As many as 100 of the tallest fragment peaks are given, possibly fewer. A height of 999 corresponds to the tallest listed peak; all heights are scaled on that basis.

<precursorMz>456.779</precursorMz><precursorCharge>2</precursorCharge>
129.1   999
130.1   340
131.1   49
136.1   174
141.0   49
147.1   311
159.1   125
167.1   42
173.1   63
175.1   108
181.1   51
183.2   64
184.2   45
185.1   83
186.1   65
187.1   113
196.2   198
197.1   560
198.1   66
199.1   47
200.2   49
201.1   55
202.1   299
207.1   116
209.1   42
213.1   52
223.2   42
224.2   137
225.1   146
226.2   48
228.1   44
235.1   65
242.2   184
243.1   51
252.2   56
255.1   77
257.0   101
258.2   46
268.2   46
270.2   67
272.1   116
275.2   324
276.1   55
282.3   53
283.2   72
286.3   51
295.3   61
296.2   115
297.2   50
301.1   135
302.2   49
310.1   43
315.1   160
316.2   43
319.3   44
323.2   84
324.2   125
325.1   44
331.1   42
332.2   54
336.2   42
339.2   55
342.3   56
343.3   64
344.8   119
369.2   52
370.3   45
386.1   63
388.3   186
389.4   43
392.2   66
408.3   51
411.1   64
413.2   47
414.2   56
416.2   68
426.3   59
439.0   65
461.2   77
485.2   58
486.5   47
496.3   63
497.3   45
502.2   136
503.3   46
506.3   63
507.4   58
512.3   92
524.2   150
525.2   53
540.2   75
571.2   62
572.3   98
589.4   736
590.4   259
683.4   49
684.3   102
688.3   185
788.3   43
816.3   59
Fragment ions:
- y1 +K, 147.1
- y2 +K, 275.2
- y3 +L, 388.3
- y4 +N, 502.2
- y5 +S, 589.4
- y6 +V, 688.3
- y6^2, 344.8
- b2 +[-17.0265]-QL, 225.1
- b3 +V, 324.2
- b4 +S, 411.1
- y1-H2O, 129.1
- y4-NH3, 485.2
- y5-NH3, 572.3
- b2-H2O, 207.1
- a2, 197.1
- a3, 296.2
- y3 iso1, 389.4
- y4 iso1, 503.3
- y5 iso1, 590.4
Candidate sequences:
#1 [-17.0265]-QLVSNLKK [near certain, 99%]
Mods: cyclisation to pyroglutamate on the N-terminus; Monoisotopic mass: 911.5440 Da; Intensity explained: 43%; Protein: Aspartate aminotransferase, mitochondrial (Got2, P05202); Measured neutral mass: 911.543 Da; Residues whose order the peaks leave open: Q1-L2

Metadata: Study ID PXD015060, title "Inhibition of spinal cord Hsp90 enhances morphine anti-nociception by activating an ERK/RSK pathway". Sample organism: Mus musculus. Conditions of this sample: material: spinal cord lysate; extract: SDS-PAGE gel slice, in-gel trypsin digest. MS/MS acquired on Orbitrap Fusion Lumos. Fragment masses are of low resolution, good to about 0.5 m/z.